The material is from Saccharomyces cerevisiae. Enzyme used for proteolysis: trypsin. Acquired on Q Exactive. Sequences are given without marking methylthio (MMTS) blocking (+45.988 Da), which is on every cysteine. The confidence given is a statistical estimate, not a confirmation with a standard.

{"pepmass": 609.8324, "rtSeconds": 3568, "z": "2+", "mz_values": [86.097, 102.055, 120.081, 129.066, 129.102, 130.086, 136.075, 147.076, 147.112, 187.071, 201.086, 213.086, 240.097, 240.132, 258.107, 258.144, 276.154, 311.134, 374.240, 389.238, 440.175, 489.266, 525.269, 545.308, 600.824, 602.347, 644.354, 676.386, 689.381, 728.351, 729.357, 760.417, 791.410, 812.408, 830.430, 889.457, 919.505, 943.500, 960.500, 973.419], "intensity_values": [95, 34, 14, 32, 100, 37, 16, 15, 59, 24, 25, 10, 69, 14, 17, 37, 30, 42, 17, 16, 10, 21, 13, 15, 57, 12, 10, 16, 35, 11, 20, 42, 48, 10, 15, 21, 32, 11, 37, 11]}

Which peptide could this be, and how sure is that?
EGIKDSSLLEK
Reliability: near certain

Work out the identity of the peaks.
147.112 -> y1; 276.154 -> y2; 389.238 -> y3; 676.386 -> y6; 791.410 -> y7; 919.505 -> y8; 545.308 -> y10^2+; 187.071 -> b2; 830.430 -> b8; 943.500 -> b9; 129.102 -> y1-H2O; 130.086 -> y1-NH3; 258.144 -> y2-H2O; 525.269 -> b5-H2O; 812.408 -> b8-H2O; 102.055 -> a1; 600.824 -> prec-H2O^2+; 86.097 -> imm L/I
Probable second peptide in the scan: EQAEASIDNLK (2+, m/z 609.30): 258.107 -> b2; 374.240 -> y3; 489.266 -> y4; 602.347 -> y5; 689.381 -> y6; 760.417 -> y7; 889.457 -> y8; 960.500 -> y9